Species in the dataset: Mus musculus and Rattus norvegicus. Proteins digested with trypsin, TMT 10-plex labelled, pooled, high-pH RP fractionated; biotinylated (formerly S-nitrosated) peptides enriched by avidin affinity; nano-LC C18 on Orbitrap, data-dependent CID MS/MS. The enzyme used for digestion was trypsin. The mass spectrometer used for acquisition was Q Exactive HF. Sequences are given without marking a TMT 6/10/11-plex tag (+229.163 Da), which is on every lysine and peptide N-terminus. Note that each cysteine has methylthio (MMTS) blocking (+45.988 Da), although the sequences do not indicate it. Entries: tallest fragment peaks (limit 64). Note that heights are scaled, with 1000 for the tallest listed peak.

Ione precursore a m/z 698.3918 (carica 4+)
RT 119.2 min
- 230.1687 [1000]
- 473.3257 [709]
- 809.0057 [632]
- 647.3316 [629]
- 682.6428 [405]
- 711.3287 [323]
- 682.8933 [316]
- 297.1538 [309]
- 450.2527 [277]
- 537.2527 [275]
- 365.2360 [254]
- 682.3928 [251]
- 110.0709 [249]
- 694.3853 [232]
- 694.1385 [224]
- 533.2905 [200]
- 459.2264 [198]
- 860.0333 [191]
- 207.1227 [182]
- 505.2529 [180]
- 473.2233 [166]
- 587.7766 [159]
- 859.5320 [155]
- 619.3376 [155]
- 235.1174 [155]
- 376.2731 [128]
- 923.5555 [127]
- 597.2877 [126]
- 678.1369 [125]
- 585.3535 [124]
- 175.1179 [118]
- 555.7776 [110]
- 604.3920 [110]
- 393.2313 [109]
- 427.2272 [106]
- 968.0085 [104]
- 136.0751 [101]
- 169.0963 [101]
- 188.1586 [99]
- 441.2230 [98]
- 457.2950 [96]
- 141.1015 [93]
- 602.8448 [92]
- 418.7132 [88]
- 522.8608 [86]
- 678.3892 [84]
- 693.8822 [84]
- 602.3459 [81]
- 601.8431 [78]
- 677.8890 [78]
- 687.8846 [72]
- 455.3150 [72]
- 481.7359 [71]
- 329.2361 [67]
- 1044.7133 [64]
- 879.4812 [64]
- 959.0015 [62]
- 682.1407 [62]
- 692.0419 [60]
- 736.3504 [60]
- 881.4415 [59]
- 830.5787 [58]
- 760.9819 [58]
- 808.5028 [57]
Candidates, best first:
  YGM[Oxidation]NPHQTPAQLYTLKPK, firm, 99%
Modified residues: oxidation on M3 | Chemical formula: C119[13C]12H207N28[15N]3O33S | Calculated monoisotopic mass: 2789.5507 Da | Error: -4.5 ppm | Observed mass: 2789.538 Da | Residues whose order the peaks leave open: P5-H6, P9-L12, T14-L15
Peak labels:
110.0709,imm. H
136.0751,imm. Y
230.1687,intact tag
297.1538,PAQ internal
365.2360,a1
376.2731,y1
393.2313,b1
450.2527,b2
455.3150,y2-H2O
473.2233,b6²⁺
473.3257,y2
522.8608,y5²⁺
533.2905,b3-CH4SO
537.2527,b7²⁺
587.7766,b8²⁺
597.2877,b3
604.3920,y6²⁺
647.3316,b4-CH4SO
682.3928,parent-CH4SO⁴⁺
682.6428,parent-CH4SO⁴⁺ isotope
682.8933,parent-CH4SO⁴⁺ 2nd isotope
693.8822,parent-H2O⁴⁺
694.1385,parent-NH3⁴⁺
694.3853,parent-NH3⁴⁺ isotope
711.3287,b4
809.0057,y10²⁺
830.5787,y3
859.5320,y11²⁺
860.0333,y11²⁺ isotope
881.4415,b6-CH4SO
923.5555,y12²⁺
1044.7133,y5